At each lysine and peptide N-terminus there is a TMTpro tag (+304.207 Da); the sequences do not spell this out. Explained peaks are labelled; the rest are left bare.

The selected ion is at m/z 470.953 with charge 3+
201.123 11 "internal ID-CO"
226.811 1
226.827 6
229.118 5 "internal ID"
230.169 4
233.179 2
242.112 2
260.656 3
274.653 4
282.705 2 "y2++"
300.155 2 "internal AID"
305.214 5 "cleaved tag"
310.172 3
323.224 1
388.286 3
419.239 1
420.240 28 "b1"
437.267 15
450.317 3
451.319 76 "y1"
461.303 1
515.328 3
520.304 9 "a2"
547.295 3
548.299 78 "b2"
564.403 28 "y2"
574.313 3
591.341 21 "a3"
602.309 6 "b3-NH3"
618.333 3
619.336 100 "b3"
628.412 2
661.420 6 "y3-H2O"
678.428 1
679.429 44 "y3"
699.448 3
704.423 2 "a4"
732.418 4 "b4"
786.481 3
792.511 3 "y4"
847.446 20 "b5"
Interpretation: DQAIDLK, probability 0.99
Modified residues: only the fixed ones
Share of listed intensity explained: 86%
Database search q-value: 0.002
From protein: Chaperone protein DnaK (dnaK, Q6MNF8)
Location: 239-245
Species: Bdellovibrio bacteriovorus
Measured neutral mass: 1409.837 Da

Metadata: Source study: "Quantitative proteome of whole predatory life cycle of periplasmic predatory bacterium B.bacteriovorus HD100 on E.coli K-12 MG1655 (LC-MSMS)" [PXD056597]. Source species: Bdellovibrio bacteriovorus HD100. The sample: strain: HD100 and K-12 MG1655; material: cell pellet; genotype: wild type; medium: Ca/HEPES buffer. Peptides were generated by digestion with trypsin. Spectra from Orbitrap Fusion Lumos.